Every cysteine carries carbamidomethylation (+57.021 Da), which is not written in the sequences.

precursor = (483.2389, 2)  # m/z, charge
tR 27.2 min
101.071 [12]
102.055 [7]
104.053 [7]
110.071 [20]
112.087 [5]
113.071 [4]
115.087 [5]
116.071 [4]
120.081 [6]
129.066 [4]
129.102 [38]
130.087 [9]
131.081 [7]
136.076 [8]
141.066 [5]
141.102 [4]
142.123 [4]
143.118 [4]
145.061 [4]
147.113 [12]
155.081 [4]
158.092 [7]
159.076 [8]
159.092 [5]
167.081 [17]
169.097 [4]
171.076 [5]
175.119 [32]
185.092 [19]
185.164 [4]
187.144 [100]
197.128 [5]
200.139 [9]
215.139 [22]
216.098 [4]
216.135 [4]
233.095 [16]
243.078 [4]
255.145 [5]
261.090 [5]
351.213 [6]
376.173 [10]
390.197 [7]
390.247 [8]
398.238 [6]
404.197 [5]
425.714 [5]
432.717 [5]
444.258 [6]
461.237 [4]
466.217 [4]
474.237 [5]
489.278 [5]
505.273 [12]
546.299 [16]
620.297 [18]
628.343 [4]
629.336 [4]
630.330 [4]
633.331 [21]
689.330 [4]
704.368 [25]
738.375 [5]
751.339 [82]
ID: TIMDDSKR
Assignment confidence: very strong
Mods: none; Elemental formula: C38H68N12O15S; Error: -1.6 ppm; Intensity explained: 45%; Bond coverage: 6 of 7; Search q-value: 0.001; Neutral mass: 964.463 Da
Peak annotations:
175.119,y1 +R
390.247,y3 +SK
505.273,y4 +D
620.297,y5 +D
751.339,y6 +M
376.173,y6^2
432.717,y7^2 +I
215.139,b2 +TI
158.092,y1-17
197.128,b2-18
187.144,a2
474.237,prec-18^2
216.135,int(SK)
104.053,imm M
112.087,imm R-17
Likely also present: EMASGVNTR/2 at m/z 482.73, with b2 261.090, y4 489.278, y5 546.299, y6 633.331, y7 704.368

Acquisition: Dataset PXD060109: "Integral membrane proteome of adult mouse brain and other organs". Sample organism: Mus musculus. Conditions of this sample: genotype: wild type; material: lung; extract: integral membrane fraction (carbonate-extracted); time: adult. Protease: trypsin.